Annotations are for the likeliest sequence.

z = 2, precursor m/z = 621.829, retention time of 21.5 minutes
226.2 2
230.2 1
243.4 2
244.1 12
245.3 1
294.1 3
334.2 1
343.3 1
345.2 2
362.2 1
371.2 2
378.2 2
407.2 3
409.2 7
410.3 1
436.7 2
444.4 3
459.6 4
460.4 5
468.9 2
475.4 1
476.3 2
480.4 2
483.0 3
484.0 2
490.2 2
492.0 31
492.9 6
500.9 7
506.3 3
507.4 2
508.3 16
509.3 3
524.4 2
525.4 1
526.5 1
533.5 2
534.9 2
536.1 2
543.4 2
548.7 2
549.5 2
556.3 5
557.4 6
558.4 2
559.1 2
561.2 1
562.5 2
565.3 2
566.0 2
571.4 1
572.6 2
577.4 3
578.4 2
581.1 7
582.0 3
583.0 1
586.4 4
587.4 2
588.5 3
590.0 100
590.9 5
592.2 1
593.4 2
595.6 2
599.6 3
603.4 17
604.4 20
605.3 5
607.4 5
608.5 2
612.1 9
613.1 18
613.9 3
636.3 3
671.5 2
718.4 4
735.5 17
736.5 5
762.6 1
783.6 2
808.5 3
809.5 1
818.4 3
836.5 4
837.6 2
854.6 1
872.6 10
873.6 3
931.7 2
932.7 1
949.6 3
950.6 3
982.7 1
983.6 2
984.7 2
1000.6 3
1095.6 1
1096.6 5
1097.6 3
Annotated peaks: 294.1 y2 +M(ox)K, 407.2 y3 +L, 607.4 y5 +VT, 872.6 y7 +HQ, 1000.6 y8 +Q, 500.9 y8++, 565.3 y9++ +E, 636.3 b5, 836.5 b7 +VT, 949.6 b8 +L, 1096.6 b9 +M(ox), 983.6 y8-NH3, 492.0 y8-H2O++, 818.4 b7-H2O, 480.4 a4, 808.5 a7, 508.3 b4 or y4, 735.5 y6 or b6, 613.1 p-H2O++, 608.5 y5 iso1, 837.6 b7 iso1, 873.6 y7 iso1, 950.6 b8 iso1, 984.7 y8-NH3 iso1, 1097.6 b9 iso1
Sequence: LEQHQVTLM(ox)K
Confidence in the match: confident
PTMs: oxidation on M9
Calculated monoisotopic mass: 1241.6438 Da
Share of listed intensity explained: 32%
Bonds covered: 7 of 9
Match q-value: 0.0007
Protein match: Uncharacterized conserved protein YaaN involved in tellurite resistance (SAMN02745229_02829, A0A1M5ZYL4)
Residues: 159-168
Taxon: Butyrivibrio fibrisolvens
Observed mass: 1241.643 Da
Order not fixed by the main ion series: H4-Q5, V6-T7

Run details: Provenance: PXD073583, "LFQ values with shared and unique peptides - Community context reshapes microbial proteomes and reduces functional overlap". Protease used: trypsin. Tandem mass spectra were obtained by CID. Low-resolution MS/MS; allow 0.5 m/z on fragment masses.